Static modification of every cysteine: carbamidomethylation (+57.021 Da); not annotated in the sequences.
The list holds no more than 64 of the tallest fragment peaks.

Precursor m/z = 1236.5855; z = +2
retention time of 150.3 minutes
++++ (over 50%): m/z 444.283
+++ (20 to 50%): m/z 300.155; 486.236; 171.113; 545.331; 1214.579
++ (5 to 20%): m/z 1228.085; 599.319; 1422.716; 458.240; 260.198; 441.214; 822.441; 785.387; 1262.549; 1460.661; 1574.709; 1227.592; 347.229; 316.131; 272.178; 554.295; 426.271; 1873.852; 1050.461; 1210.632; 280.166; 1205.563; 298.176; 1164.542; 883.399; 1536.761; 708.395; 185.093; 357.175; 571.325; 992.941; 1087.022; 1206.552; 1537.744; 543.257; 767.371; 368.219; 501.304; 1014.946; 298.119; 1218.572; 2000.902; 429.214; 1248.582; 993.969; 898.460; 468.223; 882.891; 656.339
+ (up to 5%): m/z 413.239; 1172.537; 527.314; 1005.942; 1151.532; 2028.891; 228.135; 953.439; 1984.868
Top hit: GLEWIGEINPDSSTINYTPSLK + a calcium ion in place of two protons (+37.947 Da) (site open) (highly likely, 90%)
Precursor neutral mass: 2471.156 Da
What each peak is: 260.198 = y2+, 347.229 = y3+, 444.283 = y4+, 545.331 = y5+, 708.395 = y6+, 822.441 = y7+, 1210.632 = y11+, 1460.661 = y13+, 1574.709 = y14+, 1873.852 = y17+, 993.969 = y18++, 1087.022 = y19++, 1151.532 = y20++, 171.113 = b2+, 300.155 = b3+, 486.236 = b4+, 599.319 = b5+, 656.339 = b6+, 785.387 = b7+, 898.460 = b8+, 1262.549 = b11+, 2028.891 = b18+, 426.271 = y4-H2O+, 468.223 = b4-H2O+, 767.371 = b7-H2O+, 458.240 = a4+, 571.325 = a5+, 2000.902 = a18+, 1227.592 = precursor-H2O++, 185.093 = PS internal, 228.135 = IN internal, 280.166 = PSL-H2O internal, 298.119 = EW-H2O internal, 298.176 = PSL internal, 316.131 = EW internal, 357.175 = EIN internal, 413.239 = IGEI internal, 429.214 = LEW internal, 1228.085 = precursor-H2O++ isotope

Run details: Protease: trypsin. The spectra come from Q Exactive HF, and fragmentation was by HCD.